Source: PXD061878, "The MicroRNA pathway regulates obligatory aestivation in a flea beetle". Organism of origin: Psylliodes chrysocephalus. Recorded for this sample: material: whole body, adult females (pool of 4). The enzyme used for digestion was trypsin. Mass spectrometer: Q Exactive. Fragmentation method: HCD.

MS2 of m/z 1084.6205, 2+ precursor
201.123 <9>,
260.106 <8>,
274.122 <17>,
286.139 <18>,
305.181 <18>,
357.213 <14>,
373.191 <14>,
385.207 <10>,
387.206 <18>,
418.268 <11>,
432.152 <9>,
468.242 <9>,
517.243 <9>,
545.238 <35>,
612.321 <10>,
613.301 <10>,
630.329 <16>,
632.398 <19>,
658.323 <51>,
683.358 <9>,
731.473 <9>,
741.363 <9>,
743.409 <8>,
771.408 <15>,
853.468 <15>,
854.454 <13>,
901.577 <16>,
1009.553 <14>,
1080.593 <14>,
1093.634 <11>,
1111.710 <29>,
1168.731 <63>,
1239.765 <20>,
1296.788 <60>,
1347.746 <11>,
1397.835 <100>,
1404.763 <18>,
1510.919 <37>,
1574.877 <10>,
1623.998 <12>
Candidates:
  IGDVC[Carbamidomethyl]LITGAGPIGLVTLLSAK (secure, 99%)
Modifications: carbamidomethylation on C5
Monoisotopic mass: 2167.2286 Da
Error: -1.0 ppm
Bond coverage: 14 of 21
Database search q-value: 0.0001
Protein match: Sorbitol dehydrogenase (PSYICH_LOCUS7448, A0A9P0CUC1)
Location: 170-191
Species: Psylliodes chrysocephalus
Measured neutral mass: 2167.226 Da
Order taken from the database: I1-D3, P12-I13, G14-L15, T17-L18, S20-K22
Peak annotations:
201.12 y(2)-NH3
260.11 internal VC[Carbamidomethyl]
274.12 internal C[Carbamidomethyl]L
286.14 b(3)
305.18 y(3)
357.21 a(4)
373.19 internal VC[Carbamidomethyl]L
385.21 b(4)
387.21 internal C[Carbamidomethyl]LI
418.27 y(4)
432.15 internal GDVC[Carbamidomethyl]
517.24 a(5)
545.24 b(5)
630.33 a(6)
632.40 y(6)
658.32 b(6)
731.47 y(7)
743.41 a(7)
771.41 b(7)
901.58 y(9)
1111.71 y(11)
1168.73 y(12)
1239.77 y(13)
1296.79 y(14)
1397.84 y(15)
1510.92 y(16)
1624.00 y(17)